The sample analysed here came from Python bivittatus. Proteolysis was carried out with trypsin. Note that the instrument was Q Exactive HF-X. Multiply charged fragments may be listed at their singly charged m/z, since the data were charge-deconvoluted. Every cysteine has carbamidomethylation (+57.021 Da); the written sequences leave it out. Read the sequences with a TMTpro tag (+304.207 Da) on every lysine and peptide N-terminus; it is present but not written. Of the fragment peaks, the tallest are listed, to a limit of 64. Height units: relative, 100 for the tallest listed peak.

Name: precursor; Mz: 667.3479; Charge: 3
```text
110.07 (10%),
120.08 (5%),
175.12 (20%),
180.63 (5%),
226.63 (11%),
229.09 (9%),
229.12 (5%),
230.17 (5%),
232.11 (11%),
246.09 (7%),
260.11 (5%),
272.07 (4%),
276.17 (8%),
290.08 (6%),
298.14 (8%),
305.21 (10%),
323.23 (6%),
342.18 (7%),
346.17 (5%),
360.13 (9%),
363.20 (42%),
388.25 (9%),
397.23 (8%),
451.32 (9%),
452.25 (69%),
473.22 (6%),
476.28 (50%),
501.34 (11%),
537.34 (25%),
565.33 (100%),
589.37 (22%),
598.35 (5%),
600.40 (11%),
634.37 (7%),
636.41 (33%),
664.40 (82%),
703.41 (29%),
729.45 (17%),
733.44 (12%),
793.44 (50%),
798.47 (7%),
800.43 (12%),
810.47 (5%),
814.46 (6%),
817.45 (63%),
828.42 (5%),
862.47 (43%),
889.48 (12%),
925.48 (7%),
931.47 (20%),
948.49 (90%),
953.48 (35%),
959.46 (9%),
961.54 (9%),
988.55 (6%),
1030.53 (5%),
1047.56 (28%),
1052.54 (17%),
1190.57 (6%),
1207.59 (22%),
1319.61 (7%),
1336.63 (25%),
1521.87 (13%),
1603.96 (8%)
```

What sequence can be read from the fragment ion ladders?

Charge 3+ and m/z 667.3479 put the neutral mass of the precursor at 1999.022 Da.

y ladder, starting at 19.018 for water plus a proton, read from the C-terminus:
y1 175.12: +156.10 = R
y2 276.17: +101.05 = T
y3 363.20: +87.03 = S
y4 476.28: +113.08 = L/I
y5 589.37: +113.09 = L/I
y6 703.41: +114.04 = N
y7 817.45: +114.04 = N
y8 948.49: +131.04 = M
y9 1047.56: +99.07 = V
y10 1207.59: +160.03 = C(+57.02)
y11 1336.63: +129.04 = E
Between the last y ion and the whole peptide (MH+): 663.40 = residues not identified by this step

b series (read from the N-terminus; start 1.007, a proton):
b1 452.25: +451.24 = M(+15.99) with the terminal +304.21
b2 565.33: +113.08 = L/I
b3 664.40: +99.07 = V
b4 793.44: +129.04 = E
b5 953.48: +160.04 = C(+57.02)
b6 1052.54: +99.06 = V

With a calculated mass of 1999.023 Da, M(+15.99)IVECVMNNIISTR is the matched peptide. Note that the steps do not separate L from I.

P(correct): 99%
Interpreted peaks: {"y1": 175.12, "int(NN)": 229.09, "int(VE)": 229.12, "int(CV-CO)": 232.11, "int(MN)": 246.09, "int(CV)": 260.11, "int(EC-H2O)": 272.07, "y2": 276.17, "int(EC)": 290.08, "cleaved tag": 305.21, "int(NNI)": 342.18, "y3-NH3": 346.17, "int(MNN)": 360.13, "y3": 363.20, "b1": 452.25, "int(MNNI)": 473.22, "y4": 476.28, "b2-CH4SO": 501.34, "a2": 537.34, "b2": 565.33, "y5": 589.37, "b3-CH4SO": 600.40, "a3": 636.41, "b3": 664.40, "y6": 703.41, "b4-CH4SO": 729.45, "b4": 793.44, "y7-NH3": 800.43, "y7": 817.45, "b5-CH4SO": 889.48, "a5": 925.48, "y8-NH3": 931.47, "y8": 948.49, "b5": 953.48, "b6-CH4SO": 988.55, "y9-NH3": 1030.53, "y9": 1047.56, "b6": 1052.54, "y10-NH3": 1190.57, "y10": 1207.59, "y11-NH3": 1319.61, "y11": 1336.63}